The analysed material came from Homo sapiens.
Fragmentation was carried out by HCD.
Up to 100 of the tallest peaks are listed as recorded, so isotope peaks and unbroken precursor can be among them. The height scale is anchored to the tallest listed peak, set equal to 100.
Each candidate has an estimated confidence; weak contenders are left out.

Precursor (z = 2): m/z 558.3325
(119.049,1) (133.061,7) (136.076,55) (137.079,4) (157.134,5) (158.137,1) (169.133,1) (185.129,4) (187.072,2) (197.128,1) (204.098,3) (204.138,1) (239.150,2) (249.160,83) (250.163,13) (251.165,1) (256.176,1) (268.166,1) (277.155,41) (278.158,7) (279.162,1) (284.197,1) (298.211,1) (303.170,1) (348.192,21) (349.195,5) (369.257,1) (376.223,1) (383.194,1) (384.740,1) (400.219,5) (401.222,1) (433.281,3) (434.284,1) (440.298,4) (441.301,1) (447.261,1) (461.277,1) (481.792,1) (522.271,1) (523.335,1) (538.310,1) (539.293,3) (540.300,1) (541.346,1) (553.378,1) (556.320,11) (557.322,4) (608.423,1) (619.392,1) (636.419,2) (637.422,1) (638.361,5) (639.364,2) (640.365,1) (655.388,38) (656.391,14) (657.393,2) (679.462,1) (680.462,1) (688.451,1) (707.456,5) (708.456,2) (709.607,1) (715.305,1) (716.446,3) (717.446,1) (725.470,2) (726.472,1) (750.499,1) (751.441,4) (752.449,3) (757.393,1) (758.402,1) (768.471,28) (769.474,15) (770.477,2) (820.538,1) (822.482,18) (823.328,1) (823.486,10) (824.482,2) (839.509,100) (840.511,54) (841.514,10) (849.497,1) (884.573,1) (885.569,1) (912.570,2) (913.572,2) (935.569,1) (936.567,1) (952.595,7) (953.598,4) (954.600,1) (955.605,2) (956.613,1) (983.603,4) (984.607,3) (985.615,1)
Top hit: YLAIVRPVAN (99%)
Calculated monoisotopic mass: 1114.6499 Da; Precursor error: +0.5 ppm; Matched intensity: 95%; Bond coverage: 9 of 9; Protein match: Apelin receptor (APLNR, P35414); Position in protein: 128-137; Species: Homo sapiens; Precursor neutral mass: 1114.650 Da; Order not shown by the fragments: none
Peak assignments: y1 (133.061), y2 (204.098), y3 (303.170), y4 (400.219), y5 (556.320), y6 (655.388), y7 (768.471), y7++ (384.740), y8 (839.509), y9 (952.595), b2 (277.155), b3 (348.192), b4 (461.277), b6 (716.446), b8 (912.570), b9 (983.603), y2-NH3 (187.072), y4-NH3 (383.194), y5-NH3 (539.293), y6-NH3 (638.361), y7-NH3 (751.441), y7-NH3++ (376.223), y8-NH3 (822.482), y9-NH3 (935.569), a2 (249.160), a4 (433.281), a6 (688.451), a8 (884.573), a9 (955.605), internal LA-CO (157.134), internal PV-CO (169.133), internal LA (185.129), internal PV (197.128), internal VR (256.176), internal PVA (268.166), internal AIV (284.197), internal LAI (298.211), internal AIVR (440.298), imm Y (136.076), imm Y 13C (137.079), internal LA-CO 13C (158.137), a2 13C (250.163), a2 13C2 (251.165), b2 13C (278.158), b2 13C2 (279.162), b3 13C (349.195), y4 13C (401.222), a4 13C (434.284), internal AIVR 13C (441.301), y5-NH3 13C (540.300), y5 13C (557.322), y6-NH3 13C (639.364), y6-NH3 13C2 (640.365), y6 13C (656.391), y6 13C2 (657.393), b6 13C (717.446), y7-NH3 13C (752.449), y7 13C (769.474), y7 13C2 (770.477), y8-NH3 13C (823.486), y8 13C (840.511), y8 13C2 (841.514), a8 13C (885.569), b8 13C (913.572), y9-NH3 13C (936.567), y9 13C (953.598), y9 13C2 (954.600), a9 13C (956.613), b9 13C (984.607), b9 13C2 (985.615)